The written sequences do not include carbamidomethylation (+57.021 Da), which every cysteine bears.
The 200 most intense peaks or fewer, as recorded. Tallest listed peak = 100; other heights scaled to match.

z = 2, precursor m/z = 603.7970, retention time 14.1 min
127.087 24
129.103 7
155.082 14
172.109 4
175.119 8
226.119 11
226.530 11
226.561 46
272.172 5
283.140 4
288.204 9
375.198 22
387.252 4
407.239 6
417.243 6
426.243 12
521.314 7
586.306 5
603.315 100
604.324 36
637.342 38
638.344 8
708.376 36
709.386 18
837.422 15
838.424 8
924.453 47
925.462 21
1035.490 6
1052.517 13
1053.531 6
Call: GPQSEAPNPGPR [99%]
PTMs: none; Molecular formula: C50H79N17O18; Bonds covered: 8 of 11; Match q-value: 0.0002
Ion assignments: a2 at 127.087, b2 at 155.082, y1 at 175.119, internal PQ at 226.119, y2 at 272.172, b3 at 283.140, y4 at 426.243, y6 at 637.342, y6 13C at 638.344, y7 at 708.376, y8 at 837.422, y8 13C at 838.424, y9 at 924.453, y9 13C at 925.462, y10-NH3 at 1035.490, y10 at 1052.517

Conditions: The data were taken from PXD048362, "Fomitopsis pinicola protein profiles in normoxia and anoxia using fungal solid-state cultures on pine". Sample origin: Fomitopsis pinicola. Protein cleavage by trypsin. Run on Orbitrap Exploris 480.